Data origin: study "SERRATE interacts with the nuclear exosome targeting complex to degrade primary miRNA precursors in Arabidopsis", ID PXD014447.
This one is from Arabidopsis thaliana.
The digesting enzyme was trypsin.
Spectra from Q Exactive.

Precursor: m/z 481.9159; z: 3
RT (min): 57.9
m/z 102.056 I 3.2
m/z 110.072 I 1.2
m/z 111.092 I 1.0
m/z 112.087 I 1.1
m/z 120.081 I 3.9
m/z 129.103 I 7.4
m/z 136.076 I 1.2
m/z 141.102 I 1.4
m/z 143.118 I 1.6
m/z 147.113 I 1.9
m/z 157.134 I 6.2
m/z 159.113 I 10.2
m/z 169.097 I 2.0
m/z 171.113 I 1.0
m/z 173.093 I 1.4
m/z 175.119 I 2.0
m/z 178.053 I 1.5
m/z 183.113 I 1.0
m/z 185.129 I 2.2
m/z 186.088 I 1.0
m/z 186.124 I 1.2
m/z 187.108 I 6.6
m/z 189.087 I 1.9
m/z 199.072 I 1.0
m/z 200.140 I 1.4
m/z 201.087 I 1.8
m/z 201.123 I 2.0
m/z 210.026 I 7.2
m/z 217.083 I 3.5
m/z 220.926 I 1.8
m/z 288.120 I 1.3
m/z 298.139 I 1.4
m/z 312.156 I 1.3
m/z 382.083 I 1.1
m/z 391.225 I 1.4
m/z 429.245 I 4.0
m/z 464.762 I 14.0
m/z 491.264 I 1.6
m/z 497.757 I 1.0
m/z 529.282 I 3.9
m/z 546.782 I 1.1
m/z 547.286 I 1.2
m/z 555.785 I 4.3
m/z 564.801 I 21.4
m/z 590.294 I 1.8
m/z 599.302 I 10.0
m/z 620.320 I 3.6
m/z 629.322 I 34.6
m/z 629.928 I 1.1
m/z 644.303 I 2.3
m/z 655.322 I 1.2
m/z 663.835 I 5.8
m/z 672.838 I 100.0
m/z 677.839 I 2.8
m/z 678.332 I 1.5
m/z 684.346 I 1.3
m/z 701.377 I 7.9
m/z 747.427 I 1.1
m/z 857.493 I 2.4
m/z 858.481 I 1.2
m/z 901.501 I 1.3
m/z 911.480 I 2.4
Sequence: VSEAEARPPRGQF
Probability correct: 99%
PTMs: none; Elemental formula: C62H98N20O20; Calculated mass: 1442.7266 Da; Precursor error: -0.5 ppm; Share of listed intensity explained: 74%; Bonds covered: 7 of 12; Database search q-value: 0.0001; Precursor neutral mass: 1442.726 Da; Residues the ladder does not order: P8-F13
Peak identities:
mz,ion
701.377,y(6)
429.245,y(7)^2+
464.762,y(8)^2+
529.282,y(9)^2+
564.801,y(10)^2+
629.322,y(11)^2+
672.838,y(12)^2+
187.108,b(2)
684.346,y(6)-NH3
911.480,y(8)-NH3
620.320,y(11)-H2O^2+
663.835,y(12)-H2O^2+
169.097,b(2)-H2O
298.139,b(3)-H2O
159.113,a(2)
173.093,int EA-CO
186.088,int GQ
189.087,int SE-CO
199.072,int SE-H2O
201.087,int EA
217.083,int SE
288.120,int SEA
102.056,immonium E
112.087,immonium R-NH3
120.081,immonium F